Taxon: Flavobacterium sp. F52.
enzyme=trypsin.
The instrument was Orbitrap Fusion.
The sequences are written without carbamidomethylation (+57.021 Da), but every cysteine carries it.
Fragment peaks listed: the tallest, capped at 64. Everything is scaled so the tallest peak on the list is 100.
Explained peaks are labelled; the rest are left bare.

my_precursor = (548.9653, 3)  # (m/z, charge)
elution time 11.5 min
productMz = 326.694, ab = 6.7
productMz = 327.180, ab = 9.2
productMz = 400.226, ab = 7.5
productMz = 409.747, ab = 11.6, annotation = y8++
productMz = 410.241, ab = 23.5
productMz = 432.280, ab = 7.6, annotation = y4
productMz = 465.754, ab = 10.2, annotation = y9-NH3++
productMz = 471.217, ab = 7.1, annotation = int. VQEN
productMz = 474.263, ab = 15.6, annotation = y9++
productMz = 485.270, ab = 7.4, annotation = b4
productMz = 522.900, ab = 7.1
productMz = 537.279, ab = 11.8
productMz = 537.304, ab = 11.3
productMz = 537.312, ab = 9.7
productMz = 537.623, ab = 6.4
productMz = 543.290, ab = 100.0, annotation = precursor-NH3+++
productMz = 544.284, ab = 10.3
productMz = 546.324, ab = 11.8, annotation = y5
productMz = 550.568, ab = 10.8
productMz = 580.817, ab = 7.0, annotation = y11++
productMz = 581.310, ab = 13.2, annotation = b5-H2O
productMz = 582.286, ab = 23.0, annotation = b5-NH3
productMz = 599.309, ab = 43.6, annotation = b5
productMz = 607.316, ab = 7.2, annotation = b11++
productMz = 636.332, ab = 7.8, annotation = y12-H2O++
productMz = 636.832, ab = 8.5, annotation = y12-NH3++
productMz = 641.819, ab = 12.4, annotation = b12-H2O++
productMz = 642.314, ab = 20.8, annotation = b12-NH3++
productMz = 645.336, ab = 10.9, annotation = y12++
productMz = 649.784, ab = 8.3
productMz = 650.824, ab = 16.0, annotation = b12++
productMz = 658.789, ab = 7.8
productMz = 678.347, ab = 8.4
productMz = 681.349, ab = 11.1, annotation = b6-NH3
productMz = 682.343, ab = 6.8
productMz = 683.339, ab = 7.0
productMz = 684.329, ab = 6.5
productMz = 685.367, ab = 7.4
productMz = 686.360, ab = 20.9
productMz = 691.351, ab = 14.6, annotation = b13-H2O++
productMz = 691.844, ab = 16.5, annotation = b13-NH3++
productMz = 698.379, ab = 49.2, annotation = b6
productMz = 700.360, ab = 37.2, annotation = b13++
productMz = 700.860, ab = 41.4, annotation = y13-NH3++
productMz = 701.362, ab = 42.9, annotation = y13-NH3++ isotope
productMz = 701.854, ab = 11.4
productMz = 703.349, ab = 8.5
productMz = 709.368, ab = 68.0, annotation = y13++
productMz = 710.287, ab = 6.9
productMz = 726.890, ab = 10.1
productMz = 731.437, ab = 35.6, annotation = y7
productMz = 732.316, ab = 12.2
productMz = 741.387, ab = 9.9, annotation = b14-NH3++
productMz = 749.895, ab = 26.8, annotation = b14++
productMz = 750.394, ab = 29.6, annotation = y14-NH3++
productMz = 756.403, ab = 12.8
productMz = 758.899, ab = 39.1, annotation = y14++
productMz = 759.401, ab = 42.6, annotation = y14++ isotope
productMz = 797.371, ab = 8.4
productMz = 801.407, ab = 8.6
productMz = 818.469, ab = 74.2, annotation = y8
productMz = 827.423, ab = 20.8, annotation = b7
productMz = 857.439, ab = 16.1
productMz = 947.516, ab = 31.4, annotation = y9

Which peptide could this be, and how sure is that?
KVQENVESGKNSVVK (confident)

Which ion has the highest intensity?
The peak at m/z 543.290 belongs to precursor-NH3+++, i.e. the whole peptide after loss of ammonia.

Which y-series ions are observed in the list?
y4, y5, y7, y8, y9, y11, y12, y13 and y14.

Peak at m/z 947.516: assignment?
m/z 947.516 is labelled y9, which refers to the last 9 residues (ESGKNSVVK), charge 1+.

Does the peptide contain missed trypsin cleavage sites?
Uncut after K1 and K10; total 2.